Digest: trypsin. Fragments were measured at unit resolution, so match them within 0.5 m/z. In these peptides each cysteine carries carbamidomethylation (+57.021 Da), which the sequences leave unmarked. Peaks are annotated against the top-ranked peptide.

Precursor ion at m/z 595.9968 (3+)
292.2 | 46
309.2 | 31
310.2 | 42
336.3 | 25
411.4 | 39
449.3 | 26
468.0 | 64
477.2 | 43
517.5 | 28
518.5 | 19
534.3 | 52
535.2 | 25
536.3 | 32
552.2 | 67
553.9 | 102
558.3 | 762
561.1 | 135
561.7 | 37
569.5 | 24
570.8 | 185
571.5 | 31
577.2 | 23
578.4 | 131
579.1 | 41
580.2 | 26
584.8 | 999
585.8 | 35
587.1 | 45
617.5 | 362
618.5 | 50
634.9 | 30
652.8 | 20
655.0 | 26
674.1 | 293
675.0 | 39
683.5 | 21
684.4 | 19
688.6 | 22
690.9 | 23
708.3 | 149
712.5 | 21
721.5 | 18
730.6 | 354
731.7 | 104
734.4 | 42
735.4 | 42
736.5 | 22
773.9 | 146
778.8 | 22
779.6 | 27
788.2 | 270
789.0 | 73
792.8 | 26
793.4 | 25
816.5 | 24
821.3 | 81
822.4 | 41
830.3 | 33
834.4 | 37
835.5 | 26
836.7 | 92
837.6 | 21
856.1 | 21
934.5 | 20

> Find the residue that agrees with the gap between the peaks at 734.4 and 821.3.
Delta = 86.9; match: serine (S) (residue mass 87.0).

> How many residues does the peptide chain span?
16 amino acid residues.

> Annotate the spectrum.
y2 +YK 310.2, y4 +SH 534.3, y6 +SL 734.4, y7 +S 821.3, y8 +I 934.5, y10^2 +SV 561.1, y11^2 +L 617.5, y12^2 +I 674.1, y13^2 +I 730.6, y14^2 +D 788.2, y15^2 +P 836.7, y15^3 558.3, b11^2 570.8, b3-H2O 309.2, y7 isotope 822.4

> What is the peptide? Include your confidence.
* NPDIILSVISSLSHYK (99%)